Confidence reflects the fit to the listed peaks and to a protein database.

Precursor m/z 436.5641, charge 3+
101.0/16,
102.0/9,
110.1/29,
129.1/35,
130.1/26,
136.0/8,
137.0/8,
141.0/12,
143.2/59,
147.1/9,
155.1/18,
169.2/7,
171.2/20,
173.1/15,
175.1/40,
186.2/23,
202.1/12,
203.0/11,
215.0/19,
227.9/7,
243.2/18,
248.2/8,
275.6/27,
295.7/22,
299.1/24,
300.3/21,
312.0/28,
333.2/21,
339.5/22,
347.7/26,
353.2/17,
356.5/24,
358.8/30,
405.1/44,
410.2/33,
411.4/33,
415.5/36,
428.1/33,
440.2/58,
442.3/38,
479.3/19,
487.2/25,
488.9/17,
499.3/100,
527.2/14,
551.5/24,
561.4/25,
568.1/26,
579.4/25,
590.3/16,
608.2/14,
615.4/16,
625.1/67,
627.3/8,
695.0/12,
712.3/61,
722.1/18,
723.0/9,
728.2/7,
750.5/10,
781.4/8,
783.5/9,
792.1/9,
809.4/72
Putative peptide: KGLEAPSGQQHR
Assignment confidence: confident
Chemical formula: C54H90N20O18
Theoretical neutral mass: 1306.6742 Da
Error: -2.8 ppm
Explained intensity: 46%
Measured neutral mass: 1306.670 Da
Explained peaks: a1 = 101.0, H immonium = 110.1, b2-NH3 = 169.2, y1 = 175.1, b2 = 186.2, b3 = 299.1, y2 = 312.0, y6^2+ = 356.5, y7^2+ = 405.1, b4-H2O = 410.2, b4 = 428.1, y3 = 440.2, b5 = 499.3, y4 = 568.1, y11^2+ = 590.3, y5-NH3 = 608.2, y5 = 625.1, y6 = 712.3, y7 = 809.4

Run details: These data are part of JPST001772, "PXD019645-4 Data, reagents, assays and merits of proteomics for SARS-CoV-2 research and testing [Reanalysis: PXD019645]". Protease for the digest: trypsin. Mass spectrometer: Orbitrap Fusion Lumos. Expect fragment mass errors of up to 0.5 m/z.